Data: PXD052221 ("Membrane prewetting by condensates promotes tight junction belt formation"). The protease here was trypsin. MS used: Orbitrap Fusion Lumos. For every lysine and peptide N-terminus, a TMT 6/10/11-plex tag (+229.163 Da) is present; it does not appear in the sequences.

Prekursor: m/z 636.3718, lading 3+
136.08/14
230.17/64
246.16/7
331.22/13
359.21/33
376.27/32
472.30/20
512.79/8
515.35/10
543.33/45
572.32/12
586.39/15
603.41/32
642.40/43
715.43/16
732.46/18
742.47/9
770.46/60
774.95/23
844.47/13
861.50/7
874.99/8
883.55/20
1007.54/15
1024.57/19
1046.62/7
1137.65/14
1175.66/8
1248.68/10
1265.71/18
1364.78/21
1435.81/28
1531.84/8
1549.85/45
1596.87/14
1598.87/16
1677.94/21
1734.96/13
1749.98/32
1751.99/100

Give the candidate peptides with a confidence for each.
ELAVQIYEEARK (prob. 99%)

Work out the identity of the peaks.
136.08,immonium Y
230.17,cleaved tag
331.22,a1
359.21,b1
376.27,y1
472.30,b2
512.79,y6++
515.35,a3
543.33,b3
586.39,y3-NH3
603.41,y3
642.40,b4
715.43,y4-NH3
732.46,y4
742.47,a5
770.46,b5
774.95,y11++
844.47,y5-NH3
861.50,y5
883.55,b6
1007.54,y6-NH3
1024.57,y6
1046.62,b7
1137.65,y7
1175.66,b8
1248.68,y8-NH3
1265.71,y8
1364.78,y9
1435.81,y10
1531.84,b11

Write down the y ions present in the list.
y1, y3, y4, y5, y6, y7, y8, y9, y10 and y11.

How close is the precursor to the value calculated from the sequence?
Theoretical m/z = 636.3716, thus error = +0.3 ppm.

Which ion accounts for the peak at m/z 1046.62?
At m/z 1046.62 the ion is b7, which denotes the first 7 residues (ELAVQIY), charge 1+.

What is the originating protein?
RNA helicase (LOC119868757, A0A8C0N6C4), residues 656 to 667 (not unique: other genes encoding it, 2).